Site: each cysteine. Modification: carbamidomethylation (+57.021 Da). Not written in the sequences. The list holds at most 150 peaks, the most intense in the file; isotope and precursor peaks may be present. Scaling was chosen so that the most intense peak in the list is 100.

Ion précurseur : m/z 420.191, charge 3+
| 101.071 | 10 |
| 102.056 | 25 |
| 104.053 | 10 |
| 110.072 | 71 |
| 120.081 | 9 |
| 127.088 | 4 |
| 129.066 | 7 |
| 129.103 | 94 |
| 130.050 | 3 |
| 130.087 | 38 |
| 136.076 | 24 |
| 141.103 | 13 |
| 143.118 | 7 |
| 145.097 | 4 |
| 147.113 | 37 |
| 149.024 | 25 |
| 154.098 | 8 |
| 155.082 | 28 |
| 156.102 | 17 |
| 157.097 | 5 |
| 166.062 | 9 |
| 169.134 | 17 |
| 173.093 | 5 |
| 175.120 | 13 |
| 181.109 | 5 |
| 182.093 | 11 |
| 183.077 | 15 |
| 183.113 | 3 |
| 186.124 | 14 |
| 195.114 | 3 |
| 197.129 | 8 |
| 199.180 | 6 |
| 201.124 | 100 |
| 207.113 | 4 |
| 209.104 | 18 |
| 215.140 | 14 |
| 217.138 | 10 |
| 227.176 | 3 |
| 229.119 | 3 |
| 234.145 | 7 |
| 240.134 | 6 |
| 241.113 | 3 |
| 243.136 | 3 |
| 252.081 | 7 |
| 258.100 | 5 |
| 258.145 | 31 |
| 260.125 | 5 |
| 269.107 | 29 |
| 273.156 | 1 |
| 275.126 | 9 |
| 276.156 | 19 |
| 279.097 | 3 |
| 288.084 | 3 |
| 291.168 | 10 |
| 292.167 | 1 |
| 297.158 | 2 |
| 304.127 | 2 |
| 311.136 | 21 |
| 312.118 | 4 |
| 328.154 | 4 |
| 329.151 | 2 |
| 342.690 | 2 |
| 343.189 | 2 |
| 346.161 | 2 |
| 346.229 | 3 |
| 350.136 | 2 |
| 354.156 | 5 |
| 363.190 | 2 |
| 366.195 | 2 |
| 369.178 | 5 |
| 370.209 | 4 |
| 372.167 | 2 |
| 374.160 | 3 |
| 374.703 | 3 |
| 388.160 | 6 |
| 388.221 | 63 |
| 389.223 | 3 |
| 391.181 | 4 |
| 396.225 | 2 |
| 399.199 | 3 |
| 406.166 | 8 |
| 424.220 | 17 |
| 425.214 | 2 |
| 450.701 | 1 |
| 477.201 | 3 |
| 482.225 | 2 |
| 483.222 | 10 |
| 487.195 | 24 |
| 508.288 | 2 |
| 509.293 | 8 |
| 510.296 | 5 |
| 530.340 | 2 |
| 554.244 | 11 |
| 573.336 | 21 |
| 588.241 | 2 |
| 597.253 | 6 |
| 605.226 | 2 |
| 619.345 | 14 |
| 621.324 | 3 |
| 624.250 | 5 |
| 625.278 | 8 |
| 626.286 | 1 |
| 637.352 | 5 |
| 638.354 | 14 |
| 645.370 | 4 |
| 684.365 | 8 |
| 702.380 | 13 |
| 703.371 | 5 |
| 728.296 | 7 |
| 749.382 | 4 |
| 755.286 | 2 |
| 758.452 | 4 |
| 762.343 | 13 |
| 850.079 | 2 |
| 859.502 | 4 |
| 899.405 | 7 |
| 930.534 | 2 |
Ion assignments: 147.11 [y1+] | 276.16 [y2+] | 391.18 [y3+] | 554.24 [y4+] | 625.28 [y5+] | 762.34 [y6+] | 899.41 [y7+] | 229.12 [b2+] | 129.10 [y1-H2O+] | 130.09 [y1-NH3+] | 258.15 [y2-H2O+] | 374.16 [y3-NH3+] | 201.12 [a2+] | 346.16 [int HHA] | 350.14 [int AYD] | 372.17 [int HAY] | 406.17 [int MHH] | 477.20 [int MHHA] | 487.20 [int HAYD] | 102.06 [imm. E] | 104.05 [imm. M] | 110.07 [imm. H] | 136.08 [imm. Y] | 626.29 [y5+ isotope]
Ranking:
- DIMHHAYDEK	0.99
Mods: none | Elemental formula: C54H79N15O18S | Theoretical neutral mass: 1257.5448 Da | Share of listed intensity explained: 43% | Bonds covered: 8 of 9 | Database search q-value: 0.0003 | Neutral mass: 1257.551 Da
Likely interfering peptide: QAELLEGKPGSK, 3+, precursor 419.57. Ions: 234.15 [y2+] | 291.17 [y3+] | 388.22 [y4+] | 573.34 [y6+] | 702.38 [y7+]

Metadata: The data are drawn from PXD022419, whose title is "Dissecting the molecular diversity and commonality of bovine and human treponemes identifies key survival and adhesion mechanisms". Recorded for this sample: material: cell pellet. Digestion of the proteins employed trypsin. The data come from Q Exactive.